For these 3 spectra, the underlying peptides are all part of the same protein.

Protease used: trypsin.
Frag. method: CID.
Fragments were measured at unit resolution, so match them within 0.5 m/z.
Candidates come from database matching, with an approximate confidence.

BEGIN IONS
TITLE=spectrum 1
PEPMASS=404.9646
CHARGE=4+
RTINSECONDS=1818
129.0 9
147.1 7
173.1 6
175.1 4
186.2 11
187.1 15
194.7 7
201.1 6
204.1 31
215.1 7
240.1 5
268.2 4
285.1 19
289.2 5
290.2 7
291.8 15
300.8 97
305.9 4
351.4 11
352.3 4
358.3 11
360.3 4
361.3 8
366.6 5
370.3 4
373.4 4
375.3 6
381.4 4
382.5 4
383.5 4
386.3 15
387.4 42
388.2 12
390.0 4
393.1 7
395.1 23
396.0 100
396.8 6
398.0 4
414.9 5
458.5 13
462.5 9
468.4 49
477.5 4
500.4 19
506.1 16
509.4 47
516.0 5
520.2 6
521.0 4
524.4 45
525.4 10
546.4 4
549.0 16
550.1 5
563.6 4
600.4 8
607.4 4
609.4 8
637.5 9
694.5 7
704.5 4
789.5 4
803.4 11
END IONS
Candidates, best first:
1. TLKEDDSIDPDIKK	confident, 99%
Matched peaks: 147.1: y1, 600.4: y5, 300.8: y5++, 358.3: y6++, 414.9: y7++, 458.5: y8++, 516.0: y9++, 468.4: y12+++, 506.1: y13+++, 215.1: b2, 789.5: b7, 395.1: b7++, 509.4: b9++, 129.0: y1-H2O, 386.3: b7-H2O++, 549.0: b10-H2O++, 187.1: a2

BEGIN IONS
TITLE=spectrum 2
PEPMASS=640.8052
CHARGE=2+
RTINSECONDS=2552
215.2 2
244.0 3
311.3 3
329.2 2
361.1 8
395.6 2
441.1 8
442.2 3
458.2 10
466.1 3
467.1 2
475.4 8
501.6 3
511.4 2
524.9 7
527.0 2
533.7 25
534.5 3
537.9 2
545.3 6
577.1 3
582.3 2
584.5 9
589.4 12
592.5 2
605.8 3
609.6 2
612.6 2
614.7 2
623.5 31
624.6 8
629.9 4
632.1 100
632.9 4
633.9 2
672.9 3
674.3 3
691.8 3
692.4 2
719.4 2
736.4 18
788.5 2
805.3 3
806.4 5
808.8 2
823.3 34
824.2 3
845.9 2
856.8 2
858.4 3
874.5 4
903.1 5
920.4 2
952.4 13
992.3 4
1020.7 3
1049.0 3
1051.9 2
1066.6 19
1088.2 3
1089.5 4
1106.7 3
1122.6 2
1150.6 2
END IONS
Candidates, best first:
1. LTNESFNNWR	confident, 99%
Matched peaks: 361.1: y2, 475.4: y3, 589.4: y4, 736.4: y5, 823.3: y6, 952.4: y7, 1066.6: y8, 533.7: y8++, 584.5: y9++, 215.2: b2, 545.3: b5, 692.4: b6, 920.4: b8, 1106.7: b9, 805.3: y6-H2O, 311.3: b3-H2O, 441.1: b4-NH3, 674.3: b6-H2O, 788.5: b7-H2O, 1089.5: b9-NH3, 458.2: b4 or y3-NH3, 632.1: prec-H2O++, 442.2: b4-NH3 isotope, 824.2: y6 isotope

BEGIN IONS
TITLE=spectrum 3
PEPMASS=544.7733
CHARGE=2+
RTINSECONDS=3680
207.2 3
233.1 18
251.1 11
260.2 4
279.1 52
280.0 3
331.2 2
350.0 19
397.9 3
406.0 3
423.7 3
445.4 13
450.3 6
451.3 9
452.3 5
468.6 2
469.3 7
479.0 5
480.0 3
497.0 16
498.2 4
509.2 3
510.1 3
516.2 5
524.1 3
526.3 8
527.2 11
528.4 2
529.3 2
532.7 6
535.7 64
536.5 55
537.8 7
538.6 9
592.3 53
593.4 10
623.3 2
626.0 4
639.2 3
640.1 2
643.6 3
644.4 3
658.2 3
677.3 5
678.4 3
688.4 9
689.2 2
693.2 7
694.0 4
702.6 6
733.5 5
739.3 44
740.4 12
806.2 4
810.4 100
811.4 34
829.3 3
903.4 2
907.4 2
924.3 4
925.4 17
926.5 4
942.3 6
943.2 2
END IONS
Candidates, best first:
1. YDAFFNALK	confident, 99%
Matched peaks: 260.2: y2, 331.2: y3, 445.4: y4, 592.3: y5, 739.3: y6, 810.4: y7, 925.4: y8, 279.1: b2, 350.0: b3, 497.0: b4, 829.3: b7, 907.4: y8-H2O, 924.3: b8-H2O, 251.1: a2, 535.7: prec-H2O++, 498.2: b4 isotope, 593.4: y5 isotope, 740.4: y6 isotope, 811.4: y7 isotope, 926.5: y8 isotope

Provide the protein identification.
Metal-dependent carboxypeptidase (SAMN02745229_03509, A0A1M6DD44, Butyrivibrio fibrisolvens).

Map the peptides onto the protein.
TLKEDDSIDPDIKK (69-82), LTNESFNNWR (108-117), YDAFFNALK (169-177).

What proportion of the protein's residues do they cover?
Residues covered: 33; residues in the protein: 498; coverage: 7%.